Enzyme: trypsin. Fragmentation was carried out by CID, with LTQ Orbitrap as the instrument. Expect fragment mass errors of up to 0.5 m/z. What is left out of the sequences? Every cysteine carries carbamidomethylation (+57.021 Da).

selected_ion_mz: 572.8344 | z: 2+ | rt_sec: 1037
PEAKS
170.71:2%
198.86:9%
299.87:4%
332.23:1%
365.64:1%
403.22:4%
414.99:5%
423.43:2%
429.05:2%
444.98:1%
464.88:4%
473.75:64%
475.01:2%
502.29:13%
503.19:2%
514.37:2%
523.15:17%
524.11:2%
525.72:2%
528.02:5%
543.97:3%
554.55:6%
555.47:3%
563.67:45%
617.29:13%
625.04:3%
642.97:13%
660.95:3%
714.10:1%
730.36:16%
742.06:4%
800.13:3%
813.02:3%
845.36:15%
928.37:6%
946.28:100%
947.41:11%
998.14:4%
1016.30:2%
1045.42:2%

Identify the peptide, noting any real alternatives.
* VVTDLDVAGKK: 99%

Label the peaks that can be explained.
b2 198.86 | y4 403.22 | b4 414.99 | y9²⁺ 473.75 | y5 502.29 | y5 isotope 503.19 | y10²⁺ 523.15 | b5 528.02 | prec-H2O²⁺ 563.67 | y6 617.29 | b6-H2O 625.04 | b6 642.97 | y7 730.36 | b7 742.06 | b8 813.02 | y8 845.36 | y9-H2O 928.37 | y9 946.28 | y9 isotope 947.41 | b10 998.14 | y10 1045.42

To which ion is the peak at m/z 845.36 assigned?
Peak m/z 845.36 -> y8: the last 8 residues (DLDVAGKK), charge 1+.

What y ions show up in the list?
y4, y5, y6, y7, y8, y9 and y10.